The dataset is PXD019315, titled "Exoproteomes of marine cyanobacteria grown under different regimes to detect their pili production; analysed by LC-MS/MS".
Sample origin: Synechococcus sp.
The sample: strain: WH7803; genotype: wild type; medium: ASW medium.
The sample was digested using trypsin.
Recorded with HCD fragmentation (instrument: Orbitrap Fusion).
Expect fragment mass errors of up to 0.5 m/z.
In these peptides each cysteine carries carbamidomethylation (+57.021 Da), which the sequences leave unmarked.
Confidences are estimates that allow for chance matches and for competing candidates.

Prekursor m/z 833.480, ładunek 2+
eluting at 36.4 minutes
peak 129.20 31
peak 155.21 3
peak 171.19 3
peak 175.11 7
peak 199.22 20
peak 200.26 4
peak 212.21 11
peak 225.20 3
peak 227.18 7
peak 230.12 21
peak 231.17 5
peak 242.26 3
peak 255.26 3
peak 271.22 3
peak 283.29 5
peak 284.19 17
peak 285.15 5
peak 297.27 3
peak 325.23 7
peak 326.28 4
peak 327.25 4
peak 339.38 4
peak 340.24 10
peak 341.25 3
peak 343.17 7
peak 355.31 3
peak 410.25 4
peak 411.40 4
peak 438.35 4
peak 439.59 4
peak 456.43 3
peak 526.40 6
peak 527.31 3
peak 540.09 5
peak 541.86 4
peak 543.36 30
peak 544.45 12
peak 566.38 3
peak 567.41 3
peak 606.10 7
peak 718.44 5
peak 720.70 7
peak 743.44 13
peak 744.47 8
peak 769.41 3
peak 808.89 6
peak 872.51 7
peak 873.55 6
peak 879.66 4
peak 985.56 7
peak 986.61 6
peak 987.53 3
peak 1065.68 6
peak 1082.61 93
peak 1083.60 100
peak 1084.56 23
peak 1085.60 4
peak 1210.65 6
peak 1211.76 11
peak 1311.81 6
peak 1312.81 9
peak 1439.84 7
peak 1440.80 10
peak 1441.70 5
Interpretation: LIGATKPLEAEPGTIR
Conf.: 0.99
Bonds covered: 10 of 15; Protein match: Nucleoside diphosphate kinase (ndk, A0A2P7ECE5)
Identified fragments:
- y1, 175.11
- y5, 543.36
- y7, 743.44
- y8, 872.51
- y9, 985.56
- y10, 1082.61
- y10^2, 541.86
- y11, 1210.65
- y12, 1311.81
- y14, 1439.84
- b2, 227.18
- b3, 284.19
- b4, 355.31
- b5, 456.43
- y2-NH3, 271.22
- y5-NH3, 526.40
- y10-NH3, 1065.68
- b5-H2O, 438.35
- b6-H2O, 566.38
- a2, 199.22
- y5 isotope, 544.45
- y7 isotope, 744.47